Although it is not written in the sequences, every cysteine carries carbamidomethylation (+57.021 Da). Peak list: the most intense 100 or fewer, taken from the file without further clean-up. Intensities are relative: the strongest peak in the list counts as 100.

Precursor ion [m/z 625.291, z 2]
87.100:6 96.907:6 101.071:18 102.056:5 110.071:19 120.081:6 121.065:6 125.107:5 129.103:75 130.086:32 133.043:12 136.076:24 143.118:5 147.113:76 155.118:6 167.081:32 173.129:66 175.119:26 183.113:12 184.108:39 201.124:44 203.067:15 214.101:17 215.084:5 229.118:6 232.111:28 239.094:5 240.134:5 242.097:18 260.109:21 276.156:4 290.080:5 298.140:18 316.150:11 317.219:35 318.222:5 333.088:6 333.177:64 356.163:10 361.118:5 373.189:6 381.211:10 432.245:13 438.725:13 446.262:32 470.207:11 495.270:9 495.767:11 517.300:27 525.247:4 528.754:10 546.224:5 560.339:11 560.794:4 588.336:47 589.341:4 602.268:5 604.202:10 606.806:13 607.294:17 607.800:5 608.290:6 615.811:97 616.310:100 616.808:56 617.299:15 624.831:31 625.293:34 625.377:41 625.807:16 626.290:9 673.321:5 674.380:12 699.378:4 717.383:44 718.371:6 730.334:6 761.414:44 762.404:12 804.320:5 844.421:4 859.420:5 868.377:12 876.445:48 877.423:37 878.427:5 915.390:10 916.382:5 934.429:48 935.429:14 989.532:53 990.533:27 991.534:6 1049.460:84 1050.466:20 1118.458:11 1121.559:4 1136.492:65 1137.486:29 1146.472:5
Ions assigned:
immonium E 102.056
y_1-H2O 129.103
y_1-NH3 130.086
immonium C(cam) 133.043
y_1 147.113
a_2 173.129
b_2-H2O 183.113
b_2 201.124
y_2 276.156
b_3-H2O 298.140
b_3 316.150
int. DGC 333.088
y_3 333.177
int. CEA 361.118
y_4 446.262
y_5 517.300
y_6 588.336
y_6 M+1 589.341
p^2 625.293
y_7 717.383
b_8 804.320
y_9 934.429
y_9 M+1 935.429
y_10 1049.460
y_10 M+1 1050.466
y_11 1136.492
y_11 M+1 1137.486
Candidate: LSDGCEAAIGEK (99%)
PTMs: only the fixed ones
Elemental formula: C50H84N14O21S
Calculated monoisotopic mass: 1248.5656 Da
Explained intensity: 42%
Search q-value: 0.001
Source protein: FACT complex subunit spt16 (dre4, Q8IRG6)
Protein positions: 218-229
Measured neutral mass: 1248.567 Da
Residues the ladder does not order: G4-C5

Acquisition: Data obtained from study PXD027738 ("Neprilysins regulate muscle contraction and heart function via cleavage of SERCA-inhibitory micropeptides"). Sample origin: Drosophila melanogaster. The sample: material: third instar larvae; genotype: mef2-Gal4 > UAS-Nep4A::roGFP (muscle overexpression of GFP-tagged Nep4); treatment: bait: Nep4A::roGFP; extract: anti-GFP pull-down, on-bead tryptic digest. For digestion, trypsin was used. Instrument: Q Exactive.